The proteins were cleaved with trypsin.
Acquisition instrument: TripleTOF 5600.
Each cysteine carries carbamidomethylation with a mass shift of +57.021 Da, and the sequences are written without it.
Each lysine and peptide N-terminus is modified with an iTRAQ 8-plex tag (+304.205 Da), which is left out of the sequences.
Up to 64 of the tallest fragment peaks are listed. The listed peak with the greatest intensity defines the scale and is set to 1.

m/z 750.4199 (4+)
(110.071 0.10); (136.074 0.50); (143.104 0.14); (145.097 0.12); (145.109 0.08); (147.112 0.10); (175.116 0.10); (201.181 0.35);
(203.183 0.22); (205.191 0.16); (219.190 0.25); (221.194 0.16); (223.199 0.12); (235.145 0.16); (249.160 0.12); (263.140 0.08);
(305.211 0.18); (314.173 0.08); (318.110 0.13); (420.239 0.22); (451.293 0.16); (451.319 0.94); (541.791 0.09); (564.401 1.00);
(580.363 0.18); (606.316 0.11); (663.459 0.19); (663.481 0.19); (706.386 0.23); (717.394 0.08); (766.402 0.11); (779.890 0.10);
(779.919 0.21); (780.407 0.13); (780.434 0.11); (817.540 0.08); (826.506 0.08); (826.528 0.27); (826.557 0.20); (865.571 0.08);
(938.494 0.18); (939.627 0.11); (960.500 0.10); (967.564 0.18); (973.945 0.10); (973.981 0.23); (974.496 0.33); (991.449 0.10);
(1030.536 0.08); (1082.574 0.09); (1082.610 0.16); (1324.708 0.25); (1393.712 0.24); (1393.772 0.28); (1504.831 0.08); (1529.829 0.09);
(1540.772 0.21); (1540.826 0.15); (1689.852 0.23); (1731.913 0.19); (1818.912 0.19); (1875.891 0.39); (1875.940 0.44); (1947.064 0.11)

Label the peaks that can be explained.
- y1, 451.319
- y2, 564.401
- y3, 663.481
- y4, 826.528
- y5, 939.627
- b1, 420.239
- b3, 967.564
- b4, 1082.610
- b4^2, 541.791
- b5^2, 606.316
- b6, 1324.708
- b7^2, 706.386
- b8^2, 779.919
- b9, 1689.852
- b10, 1818.912
- b11, 1875.940
- b12^2, 973.981
- b13^2, 1030.536
- b8-H2O, 1540.826
- int YV-CO, 235.145
- int YV, 263.140
- int MEG, 318.110
- Imm-Y, 136.074
- cleaved tag, 305.211

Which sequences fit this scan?
DKDDELSFMEGAIIYVIK, 99%

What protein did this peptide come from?
Abl interactor 1 (ABI1, A0ABI7YS12), residues 460 to 477.

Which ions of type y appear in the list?
y1, y2, y3, y4 and y5.